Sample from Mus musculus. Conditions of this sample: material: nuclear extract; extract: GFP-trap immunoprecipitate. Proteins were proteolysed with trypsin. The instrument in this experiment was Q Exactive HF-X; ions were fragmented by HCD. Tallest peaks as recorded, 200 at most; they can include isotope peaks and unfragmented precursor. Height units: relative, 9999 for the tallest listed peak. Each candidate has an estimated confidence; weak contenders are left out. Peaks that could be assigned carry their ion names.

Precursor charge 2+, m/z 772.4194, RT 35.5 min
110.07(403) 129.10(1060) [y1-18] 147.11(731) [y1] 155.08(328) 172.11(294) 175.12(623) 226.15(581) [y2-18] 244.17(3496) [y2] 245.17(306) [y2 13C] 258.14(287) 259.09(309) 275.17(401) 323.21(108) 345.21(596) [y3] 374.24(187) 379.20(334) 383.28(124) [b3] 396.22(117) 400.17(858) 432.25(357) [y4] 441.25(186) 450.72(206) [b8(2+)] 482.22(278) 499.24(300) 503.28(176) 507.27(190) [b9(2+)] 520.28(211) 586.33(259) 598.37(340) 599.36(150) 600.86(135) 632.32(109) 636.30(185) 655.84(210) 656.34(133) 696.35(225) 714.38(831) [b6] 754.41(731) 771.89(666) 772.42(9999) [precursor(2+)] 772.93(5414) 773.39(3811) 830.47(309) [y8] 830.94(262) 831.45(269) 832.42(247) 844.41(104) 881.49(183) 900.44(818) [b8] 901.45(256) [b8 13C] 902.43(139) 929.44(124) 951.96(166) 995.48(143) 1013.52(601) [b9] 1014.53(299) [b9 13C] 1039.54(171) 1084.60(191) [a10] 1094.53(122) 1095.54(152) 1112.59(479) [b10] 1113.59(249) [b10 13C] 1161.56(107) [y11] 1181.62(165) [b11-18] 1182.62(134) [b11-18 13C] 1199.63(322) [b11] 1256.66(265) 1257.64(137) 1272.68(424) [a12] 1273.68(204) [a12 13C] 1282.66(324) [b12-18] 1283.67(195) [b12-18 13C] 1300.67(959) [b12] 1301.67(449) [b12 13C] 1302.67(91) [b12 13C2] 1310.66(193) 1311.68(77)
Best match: LIRSEDGEIVSTPK [0.99]
Molecular formula: C66H114N18O24
Monoisotopic mass: 1542.8253 Da
Bond coverage: 8 of 13
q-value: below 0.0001
Protein match: Nuclear pore complex protein Nup160 (Nup160, Q9Z0W3)
Position in protein: 912-925
Observed mass: 1542.824 Da